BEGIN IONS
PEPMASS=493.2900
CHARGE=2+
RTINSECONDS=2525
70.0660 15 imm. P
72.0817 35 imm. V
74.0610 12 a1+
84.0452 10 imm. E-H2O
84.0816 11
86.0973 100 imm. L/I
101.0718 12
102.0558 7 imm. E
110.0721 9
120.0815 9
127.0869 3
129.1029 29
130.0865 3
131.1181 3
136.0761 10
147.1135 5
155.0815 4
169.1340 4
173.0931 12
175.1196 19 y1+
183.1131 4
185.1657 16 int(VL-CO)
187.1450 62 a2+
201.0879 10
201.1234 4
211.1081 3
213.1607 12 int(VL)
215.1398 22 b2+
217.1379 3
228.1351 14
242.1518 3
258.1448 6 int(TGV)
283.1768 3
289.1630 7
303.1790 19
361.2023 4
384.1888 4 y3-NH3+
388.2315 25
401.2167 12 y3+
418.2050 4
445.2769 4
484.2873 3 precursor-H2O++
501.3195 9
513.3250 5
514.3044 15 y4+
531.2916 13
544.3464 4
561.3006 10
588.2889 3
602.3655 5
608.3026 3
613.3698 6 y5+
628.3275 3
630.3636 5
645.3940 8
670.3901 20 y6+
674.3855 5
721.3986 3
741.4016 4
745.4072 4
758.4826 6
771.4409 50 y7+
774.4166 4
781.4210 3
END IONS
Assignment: TLTGVLPER
Estimated probability: 99%
Also possible: none found
PTMs: none
Molecular formula: C43H76N12O14
Precursor mass error: +5.1 ppm
Share of listed intensity explained: 57%
Bonds covered: 6 of 8
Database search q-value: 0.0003
From protein: Ubiquitin-like domain-containing CTD phosphatase 1 (UBLCP1, Q8WVY7)
Residues: 34-42
Taxon: Homo sapiens
Residues the ladder does not order: T1-L2, P7-E8
Apparently also in the isolation window: AEVKFEGDTLVNR (3+, m/z 493.26): 201.09 is b2+ | 289.16 is y2+ | 388.23 is y3+ | 501.32 is y4+ | 602.37 is y5+ | 774.42 is y7+

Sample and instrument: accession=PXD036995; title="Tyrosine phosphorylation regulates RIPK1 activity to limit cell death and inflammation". The sample under study is from Homo sapiens. The sample was digested using trypsin. Acquired on Orbitrap Fusion with HCD.